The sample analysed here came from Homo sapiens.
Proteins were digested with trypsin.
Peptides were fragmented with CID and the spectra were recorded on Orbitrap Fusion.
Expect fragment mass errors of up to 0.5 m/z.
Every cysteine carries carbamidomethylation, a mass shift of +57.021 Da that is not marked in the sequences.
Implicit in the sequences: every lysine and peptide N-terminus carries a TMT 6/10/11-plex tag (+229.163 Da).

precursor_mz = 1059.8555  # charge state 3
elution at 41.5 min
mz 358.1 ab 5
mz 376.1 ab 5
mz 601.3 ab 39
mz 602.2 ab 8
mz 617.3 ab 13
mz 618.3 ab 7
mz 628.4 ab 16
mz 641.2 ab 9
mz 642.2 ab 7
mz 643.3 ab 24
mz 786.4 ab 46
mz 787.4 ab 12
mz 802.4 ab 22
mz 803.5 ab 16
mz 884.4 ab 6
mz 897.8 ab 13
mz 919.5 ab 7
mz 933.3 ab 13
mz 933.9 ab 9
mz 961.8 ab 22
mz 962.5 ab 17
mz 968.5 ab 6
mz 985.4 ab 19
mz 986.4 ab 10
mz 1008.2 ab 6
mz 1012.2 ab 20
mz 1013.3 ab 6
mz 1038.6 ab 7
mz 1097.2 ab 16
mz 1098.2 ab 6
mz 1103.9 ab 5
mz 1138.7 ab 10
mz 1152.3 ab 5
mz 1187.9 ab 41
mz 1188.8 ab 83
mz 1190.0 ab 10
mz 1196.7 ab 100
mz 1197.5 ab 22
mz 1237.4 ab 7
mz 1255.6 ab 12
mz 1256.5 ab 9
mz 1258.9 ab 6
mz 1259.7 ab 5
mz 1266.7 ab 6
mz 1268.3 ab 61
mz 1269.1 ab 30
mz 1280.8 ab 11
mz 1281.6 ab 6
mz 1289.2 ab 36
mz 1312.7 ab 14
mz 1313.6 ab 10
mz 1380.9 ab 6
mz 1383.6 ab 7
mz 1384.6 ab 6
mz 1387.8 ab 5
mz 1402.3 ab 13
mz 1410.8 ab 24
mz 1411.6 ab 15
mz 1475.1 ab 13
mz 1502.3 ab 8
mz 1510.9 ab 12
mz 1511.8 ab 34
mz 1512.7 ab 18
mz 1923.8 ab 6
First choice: GAP(+15.99)GDRGEP(+15.99)GPP(+15.99)GPAGFAGP(+15.99)P(+15.99)GADGQPGAK
Estimated confidence: 55%
Other candidates: GAP(+15.99)GDRGEP(+15.99)GPP(+15.99)GPAGFAGPP(+15.99)GADGQP(+15.99)GAK, 5%
The peaks do not settle the modification site.
Precursor neutral mass: 3176.545 Da
Identified fragments for the leading candidate:
1196.7 → b24²⁺
1268.3 → y25²⁺
786.4 → y6
1187.9 → b24-H2O²⁺ or b24-NH3²⁺
601.3 → y4
1289.2 → b26²⁺
643.3 → b5
1410.8 → y28²⁺
961.8 → b19²⁺
1012.2 → y20²⁺
985.4 → b8
1097.2 → y22²⁺
628.4 → y11²⁺
1312.7 → y12
933.3 → b18²⁺
787.4 → y6 13C
1255.6 → y11
1190.0 → y24²⁺
1313.6 → y12 13C
986.4 → b8 13C
1256.5 → y11 13C
602.2 → y4 13C
1383.6 → y13
1384.6 → y13 13C
884.4 → y7-NH3
968.5 → b8-NH3
376.1 → y1